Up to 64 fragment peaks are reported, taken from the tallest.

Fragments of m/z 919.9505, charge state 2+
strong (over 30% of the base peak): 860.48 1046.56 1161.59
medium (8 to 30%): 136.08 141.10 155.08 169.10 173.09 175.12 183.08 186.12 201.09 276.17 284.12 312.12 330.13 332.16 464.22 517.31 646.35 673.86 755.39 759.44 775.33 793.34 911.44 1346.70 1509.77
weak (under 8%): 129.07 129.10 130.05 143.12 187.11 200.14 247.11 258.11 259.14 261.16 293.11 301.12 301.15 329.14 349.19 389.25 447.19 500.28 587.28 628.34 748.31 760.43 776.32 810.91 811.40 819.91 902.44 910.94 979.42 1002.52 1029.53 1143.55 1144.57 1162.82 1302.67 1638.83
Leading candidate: EAEYK[Carbamidomethyl]DWTIEQITR
Assignment confidence: 0.90
Modifications: carbamidomethylation on K5
Molecular formula: C81H123N21O28
Mass error: +1.0 ppm
Matched intensity: 74%
Bonds covered: 12 of 13
Taxon: Escherichia coli
Peaks accounted for: {"136.08": "imm Y", "173.09": "a2", "175.12": "y1", "183.08": "b2-H2O", "201.09": "b2", "258.11": "EQ internal", "259.14": "y2-NH3", "276.17": "y2", "293.11": "EY internal", "301.15": "K[Carbamidomethyl]D internal", "312.12": "b3-H2O", "330.13": "b3", "349.19": "YK[Carbamidomethyl] internal", "389.25": "y3", "464.22": "YK[Carbamidomethyl]D internal", "500.28": "y4-NH3", "517.31": "y4", "628.34": "y5-H2O", "646.35": "y5", "673.86": "y10 2+", "755.39": "y11 2+", "759.44": "y6", "775.33": "b6-H2O", "793.34": "b6", "810.91": "y12-H2O 2+", "811.40": "y12-NH3 2+", "819.91": "y12 2+", "860.48": "y7", "910.94": "precursor-H2O 2+", "911.44": "precursor-NH3 2+", "979.42": "b7", "1029.53": "y8-NH3", "1046.56": "y8", "1144.57": "y9-NH3", "1161.59": "y9", "1346.70": "y10", "1509.77": "y11"}

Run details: The sample material stems from Escherichia coli. Enzymatic digestion was performed using trypsin. Acquisition details: instrument Q Exactive, fragmentation HCD.